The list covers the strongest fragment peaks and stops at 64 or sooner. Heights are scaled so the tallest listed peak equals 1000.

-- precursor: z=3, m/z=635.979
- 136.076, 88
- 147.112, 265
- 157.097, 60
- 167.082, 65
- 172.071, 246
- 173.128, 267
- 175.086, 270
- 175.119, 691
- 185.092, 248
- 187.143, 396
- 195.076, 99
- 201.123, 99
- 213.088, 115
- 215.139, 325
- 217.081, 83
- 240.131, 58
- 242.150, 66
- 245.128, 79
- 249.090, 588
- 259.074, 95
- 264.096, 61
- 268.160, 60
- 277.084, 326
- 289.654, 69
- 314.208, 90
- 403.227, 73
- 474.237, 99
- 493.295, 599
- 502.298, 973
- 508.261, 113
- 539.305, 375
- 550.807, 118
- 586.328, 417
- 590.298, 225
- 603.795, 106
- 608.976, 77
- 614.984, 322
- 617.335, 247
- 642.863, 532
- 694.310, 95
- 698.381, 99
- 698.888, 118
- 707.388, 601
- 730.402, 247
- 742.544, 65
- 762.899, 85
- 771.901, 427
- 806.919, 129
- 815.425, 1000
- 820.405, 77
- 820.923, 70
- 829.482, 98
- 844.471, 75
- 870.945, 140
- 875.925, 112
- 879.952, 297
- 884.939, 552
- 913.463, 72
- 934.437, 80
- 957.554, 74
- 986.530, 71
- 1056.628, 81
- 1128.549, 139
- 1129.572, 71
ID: M(ox)ESEELADRVLDVVER 0.99
Formula: C78H132N22O31S
Theoretical neutral mass: 1904.9150 Da
Bond coverage: 14 of 15
Source protein: Ectonucleoside triphosphate diphosphohydrolase 1 (ENTPD1, P49961)
Protein's organism: Homo sapiens
Measured neutral mass: 1904.915 Da
Order not shown by the fragments: V14-E15
Explained peaks:
- 136.076, 88 "?"
- 147.112, 265 "?"
- 157.097, 60 "?"
- 167.082, 65 "?"
- 172.071, 246 "?"
- 173.128, 267 "?"
- 175.086, 270 "?"
- 175.119, 691 "y1"
- 185.092, 248 "?"
- 187.143, 396 "?"
- 195.076, 99 "?"
- 201.123, 99 "?"
- 213.088, 115 "b2-CH4SO"
- 215.139, 325 "?"
- 217.081, 83 "internal ES"
- 240.131, 58 "?"
- 242.150, 66 "?"
- 245.128, 79 "?"
- 249.090, 588 "a2"
- 259.074, 95 "b2-H2O"
- 264.096, 61 "?"
- 268.160, 60 "?"
- 277.084, 326 "b2"
- 289.654, 69 "?"
- 314.208, 90 "?"
- 403.227, 73 "y3"
- 474.237, 99 "?"
- 493.295, 599 "y8²⁺"
- 502.298, 973 "y4"
- 508.261, 113 "?"
- 539.305, 375 "?"
- 550.807, 118 "y9²⁺"
- 586.328, 417 "y10²⁺"
- 590.298, 225 "?"
- 603.795, 106 "?"
- 608.976, 77 "?"
- 614.984, 322 "?"
- 617.335, 247 "y5"
- 642.863, 532 "y11²⁺"
- 694.310, 95 "b12-NH3²⁺"
- 698.381, 99 "y12-H2O²⁺"
- 698.888, 118 "y12-NH3²⁺"
- 707.388, 601 "y12²⁺"
- 730.402, 247 "y6"
- 742.544, 65 "?"
- 762.899, 85 "y13-H2O²⁺"
- 771.901, 427 "y13²⁺"
- 806.919, 129 "y14-NH3²⁺"
- 815.425, 1000 "y14²⁺"
- 820.405, 77 "?"
- 820.923, 70 "?"
- 829.482, 98 "y7"
- 844.471, 75 "?"
- 870.945, 140 "y15-H2O²⁺"
- 875.925, 112 "?"
- 879.952, 297 "y15²⁺"
- 884.939, 552 "?"
- 913.463, 72 "?"
- 934.437, 80 "?"
- 957.554, 74 "?"
- 986.530, 71 "?"
- 1056.628, 81 "?"
- 1128.549, 139 "?"
- 1129.572, 71 "?"

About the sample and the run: Biological source: Homo sapiens. The sample: material: lung tissue; clinical group: lung squamous cell carcinoma tumor; method: label-free LC-MS/MS, Q Exactive, basic reversed-phase fractionation; fraction: bRPLC fraction 08. Digestion was done with trypsin. Fragmentation: HCD.